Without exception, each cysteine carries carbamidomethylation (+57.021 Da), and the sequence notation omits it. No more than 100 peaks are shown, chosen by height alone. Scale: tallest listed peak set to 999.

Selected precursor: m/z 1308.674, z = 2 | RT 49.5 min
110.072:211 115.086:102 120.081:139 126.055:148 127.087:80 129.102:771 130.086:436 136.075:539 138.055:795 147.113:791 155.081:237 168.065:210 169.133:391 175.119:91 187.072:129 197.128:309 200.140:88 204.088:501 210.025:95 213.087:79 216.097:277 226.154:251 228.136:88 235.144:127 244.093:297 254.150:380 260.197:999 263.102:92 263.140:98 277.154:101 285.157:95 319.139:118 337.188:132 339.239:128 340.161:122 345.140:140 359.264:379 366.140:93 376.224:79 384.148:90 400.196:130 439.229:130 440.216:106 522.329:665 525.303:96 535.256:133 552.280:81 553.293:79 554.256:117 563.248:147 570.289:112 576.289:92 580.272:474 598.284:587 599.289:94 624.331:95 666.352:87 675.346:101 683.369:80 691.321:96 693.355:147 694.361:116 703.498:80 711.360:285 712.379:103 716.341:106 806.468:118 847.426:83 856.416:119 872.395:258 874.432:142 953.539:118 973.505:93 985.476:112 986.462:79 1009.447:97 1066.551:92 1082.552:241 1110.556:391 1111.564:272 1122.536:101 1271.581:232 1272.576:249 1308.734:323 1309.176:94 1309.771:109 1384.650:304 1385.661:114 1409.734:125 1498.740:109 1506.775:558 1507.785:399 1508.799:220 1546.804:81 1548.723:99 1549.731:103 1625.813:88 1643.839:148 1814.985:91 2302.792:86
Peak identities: 110.072 is Imm-H, 120.081 is Imm-F, 127.087 is int GP-CO, 129.102 is y1-H2O, 130.086 is y1-NH3, 136.075 is Imm-Y, 147.113 is y1, 155.081 is int GP, 169.133 is int PV-CO, 187.072 is int GE, 197.128 is int PV, 216.097 is b3, 235.144 is int YV-CO, 244.093 is int GEG, 254.150 is int GPV, 260.197 is y2, 263.102 is int DF, 263.140 is int YV, 277.154 is int IY, 285.157 is int GNI, 319.139 is int FGN, 340.161 is int PNQ, 345.140 is b4, 359.264 is y3, 376.224 is int VIY, 384.148 is b5-H2O, 400.196 is int YVH, 439.229 is int PNQV, 522.329 is y4, 554.256 is int PNQVD, 570.289 is a7, 580.272 is b7-H2O, 598.284 is b7, 599.289 is b7 iso1, 683.369 is a8, 693.355 is b8-H2O, 694.361 is b8-H2O iso1, 711.360 is b8, 716.341 is b14-H2O^2, 806.468 is y7, 856.416 is b9-H2O, 874.432 is b9, 953.539 is y8, 973.505 is b10, 1110.556 is b11, 1111.564 is b11 iso1, 1409.734 is y12, 1506.775 is y13, 1507.785 is y13 iso1, 1508.799 is y13 iso2, 1625.813 is y14-H2O, 1643.839 is y14
Sequence: SAGEGPVIYVHPNQVDFGNIYVLK
Confidence: 99%
Alternative assignments: none
Calculated mass: 2615.3384 Da
Intensity explained: 65%
Bonds covered: 14 of 23
Observed mass: 2615.333 Da
Order not fixed by the main ion series: S1-G3, G5-V7, N13-D16, G18-I20

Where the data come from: Species of origin: Homo sapiens. Recorded for this sample: material: ejaculated spermatozoa. The sample was digested using trypsin. Spectra were acquired by HCD fragmentation.